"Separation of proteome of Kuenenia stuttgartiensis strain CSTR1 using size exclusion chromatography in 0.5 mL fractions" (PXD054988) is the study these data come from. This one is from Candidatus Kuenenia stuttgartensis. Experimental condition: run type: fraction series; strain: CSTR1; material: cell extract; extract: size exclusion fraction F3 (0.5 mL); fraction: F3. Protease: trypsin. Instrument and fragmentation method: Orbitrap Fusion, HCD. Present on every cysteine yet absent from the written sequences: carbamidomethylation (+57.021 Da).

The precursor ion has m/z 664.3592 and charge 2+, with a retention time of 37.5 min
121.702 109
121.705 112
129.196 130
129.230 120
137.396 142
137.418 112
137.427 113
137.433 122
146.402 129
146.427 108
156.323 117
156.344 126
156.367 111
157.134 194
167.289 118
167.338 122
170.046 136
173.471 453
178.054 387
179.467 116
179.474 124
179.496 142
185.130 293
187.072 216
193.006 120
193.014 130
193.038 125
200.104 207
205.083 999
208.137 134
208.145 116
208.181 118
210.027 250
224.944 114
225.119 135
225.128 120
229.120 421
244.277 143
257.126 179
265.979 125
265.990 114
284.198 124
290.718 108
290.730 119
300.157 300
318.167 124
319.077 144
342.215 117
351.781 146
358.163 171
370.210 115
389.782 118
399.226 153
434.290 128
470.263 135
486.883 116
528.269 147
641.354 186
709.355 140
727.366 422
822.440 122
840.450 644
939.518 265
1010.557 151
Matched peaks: 205.083: y2 +DA | 318.167: y3 +L | 200.104: b2 +AQ | 257.126: b3 +G | 370.210: b4 +I | 727.366: b7 +LDE | 840.450: b8 +I | 939.518: b9 +V | 1010.557: b10 +A | 187.072: y2-H2O | 300.157: y3-H2O | 470.263: y5-H2O | 709.355: b7-H2O | 822.440: b8-H2O | 342.215: a4 | 284.198: int. GIL | 358.163: int. LDE | 399.226: int. GILD
Top hit: AQGILDEIVALDA
Estimated confidence: confident
PTMs: none | Chemical formula: C58H98N14O21 | Bond coverage: 8 of 12 | Protein: Putative hydroxylamine oxidoreductase hao (hao, Q1Q5N7) | Observed mass: 1326.704 Da | Specificity: one end was not made by the enzyme | Order not fixed by the main ion series: A1-Q2, L5-E7, D12-A13